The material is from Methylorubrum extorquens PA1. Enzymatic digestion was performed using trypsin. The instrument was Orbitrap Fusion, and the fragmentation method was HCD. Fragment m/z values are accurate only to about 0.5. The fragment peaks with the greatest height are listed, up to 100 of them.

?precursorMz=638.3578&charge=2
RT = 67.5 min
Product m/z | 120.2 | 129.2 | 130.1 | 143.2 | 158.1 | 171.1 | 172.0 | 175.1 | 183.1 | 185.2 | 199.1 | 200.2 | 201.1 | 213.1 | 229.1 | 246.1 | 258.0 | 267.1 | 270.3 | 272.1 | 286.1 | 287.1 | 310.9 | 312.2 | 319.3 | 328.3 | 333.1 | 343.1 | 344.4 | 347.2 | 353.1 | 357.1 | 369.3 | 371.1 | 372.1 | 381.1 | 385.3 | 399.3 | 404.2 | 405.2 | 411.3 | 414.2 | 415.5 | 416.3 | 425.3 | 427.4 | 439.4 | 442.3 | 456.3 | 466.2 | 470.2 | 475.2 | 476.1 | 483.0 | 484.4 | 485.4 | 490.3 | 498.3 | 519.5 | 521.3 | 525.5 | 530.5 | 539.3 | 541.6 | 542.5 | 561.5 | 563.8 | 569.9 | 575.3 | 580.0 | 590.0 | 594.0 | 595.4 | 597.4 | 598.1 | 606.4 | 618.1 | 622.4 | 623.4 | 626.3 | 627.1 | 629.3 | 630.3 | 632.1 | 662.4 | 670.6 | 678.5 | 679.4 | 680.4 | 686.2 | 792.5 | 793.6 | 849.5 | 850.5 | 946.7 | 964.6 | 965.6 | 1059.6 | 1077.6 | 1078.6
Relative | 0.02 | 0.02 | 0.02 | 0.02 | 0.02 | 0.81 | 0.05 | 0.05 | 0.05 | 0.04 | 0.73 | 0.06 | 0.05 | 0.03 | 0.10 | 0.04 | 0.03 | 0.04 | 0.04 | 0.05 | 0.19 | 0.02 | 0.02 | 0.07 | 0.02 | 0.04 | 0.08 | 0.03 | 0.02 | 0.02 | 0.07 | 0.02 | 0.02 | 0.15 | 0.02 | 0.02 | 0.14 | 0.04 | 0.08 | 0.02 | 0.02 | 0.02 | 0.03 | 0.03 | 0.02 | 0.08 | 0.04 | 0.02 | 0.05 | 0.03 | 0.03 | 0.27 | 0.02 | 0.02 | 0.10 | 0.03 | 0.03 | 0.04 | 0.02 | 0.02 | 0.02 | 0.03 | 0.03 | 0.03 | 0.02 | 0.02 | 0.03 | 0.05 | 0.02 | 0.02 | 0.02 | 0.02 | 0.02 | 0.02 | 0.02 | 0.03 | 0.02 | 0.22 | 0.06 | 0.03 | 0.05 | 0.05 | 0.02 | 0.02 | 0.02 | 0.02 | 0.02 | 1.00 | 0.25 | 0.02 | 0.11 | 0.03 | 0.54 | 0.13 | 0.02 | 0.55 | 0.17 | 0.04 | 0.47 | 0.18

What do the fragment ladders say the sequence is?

Neutral precursor mass: 1274.701 Da, from m/z 638.3578 at charge 2+.

y ions read from the C-terminal end; the starting point is water plus a proton (19.018):
y1 175.1: +156.1 = R
y2 246.1: +71.0 = A
y3 333.1: +87.0 = S
y4 404.2: +71.1 = A
y5 475.2: +71.0 = A
y6 622.4: +147.2 = F
y7 679.4: +57.0 = G
y8 792.5: +113.1 = L/I
y9 849.5: +57.0 = G
y10 964.6: +115.1 = D
y11 1077.6: +113.0 = L/I
The last y ion falls 198.1 short of MH+, which corresponds to possibly P + T, or V + V (order not shown)

For the b series, read from the N-terminus and start from a proton (1.007):
b2 199.1: +198.1 = possibly P + T, or V + V (order not shown)
b3 312.2: +113.1 = L/I
b4 427.4: +115.2 = D
b5 484.4: +57.0 = G
b6 597.4: +113.0 = L/I

Together the steps give <gap 198.1>LDGLGFAASAR, with each open stretch written as its mass. Mass does not tell L from I, so L stands for either.

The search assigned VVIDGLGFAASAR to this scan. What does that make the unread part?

- VV: calculated 198.137, observed 198.1
Peptide mass: 1274.698 Da (calculated).

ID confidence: high, 99%
Assigned peaks: 120.2 [imm(F)], 171.1 [a2], 175.1 [y1], 199.1 [b2], 229.1 [y2-NH3], 246.1 [y2], 312.2 [b3], 333.1 [y3], 399.3 [a4], 404.2 [y4], 405.2 [y4 M+1], 427.4 [b4], 456.3 [a5], 466.2 [b5-H2O], 475.2 [y5], 476.1 [y5 M+1], 484.4 [b5], 485.4 [b5 M+1], 597.4 [b6], 622.4 [y6], 623.4 [y6 M+1], 662.4 [y7-NH3], 679.4 [y7], 680.4 [y7 M+1], 792.5 [y8], 793.6 [y8 M+1], 849.5 [y9], 850.5 [y9 M+1], 964.6 [y10], 965.6 [y10 M+1], 1059.6 [y11-H2O], 1077.6 [y11], 1078.6 [y11 M+1]